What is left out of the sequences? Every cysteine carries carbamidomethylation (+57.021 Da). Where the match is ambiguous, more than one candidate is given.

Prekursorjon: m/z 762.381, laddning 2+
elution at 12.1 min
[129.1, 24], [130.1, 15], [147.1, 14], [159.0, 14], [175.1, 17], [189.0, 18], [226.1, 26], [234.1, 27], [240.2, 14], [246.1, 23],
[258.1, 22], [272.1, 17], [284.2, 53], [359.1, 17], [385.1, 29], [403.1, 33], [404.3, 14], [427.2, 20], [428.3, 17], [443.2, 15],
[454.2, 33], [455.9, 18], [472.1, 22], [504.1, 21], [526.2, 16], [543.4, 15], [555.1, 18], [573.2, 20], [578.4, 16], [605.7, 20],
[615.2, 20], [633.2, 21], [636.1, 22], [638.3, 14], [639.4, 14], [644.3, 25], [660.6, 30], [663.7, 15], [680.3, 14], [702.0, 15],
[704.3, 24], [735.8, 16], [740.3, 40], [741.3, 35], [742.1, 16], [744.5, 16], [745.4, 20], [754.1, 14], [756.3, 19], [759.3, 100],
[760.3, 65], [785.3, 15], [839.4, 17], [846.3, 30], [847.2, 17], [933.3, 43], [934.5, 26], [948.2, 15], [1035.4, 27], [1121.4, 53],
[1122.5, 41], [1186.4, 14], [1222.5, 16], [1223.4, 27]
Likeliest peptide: STITSTSSPGSNAVSK
Probability: 99%
Next best: nothing close
PTMs: none | Bonds covered: 8 of 15 | Species: Drosophila melanogaster | Measured neutral mass: 1522.747 Da
Marked peaks: 129.1 = y(1)-H2O | 147.1 = y(1) | 189.0 = b(2) | 234.1 = y(2) | 284.2 = b(3)-H2O | 385.1 = b(4)-H2O | 403.1 = b(4) | 472.1 = b(5)-H2O | 573.2 = b(6)-H2O | 644.3 = y(7)-H2O | 759.3 = y(8) | 846.3 = y(9) | 847.2 = y(9) M+1 | 933.3 = y(10) | 1121.4 = y(12) | 1122.5 = y(12) M+1 | 1222.5 = y(13)

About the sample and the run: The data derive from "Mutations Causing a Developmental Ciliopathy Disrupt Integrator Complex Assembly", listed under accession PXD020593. Species in the dataset: Drosophila melanogaster and Homo sapiens. Recorded for this sample: strain: S2. Digestion protease: trypsin. Instrument = Orbitrap Fusion. The fragment scans are low resolution (about ±0.5 m/z).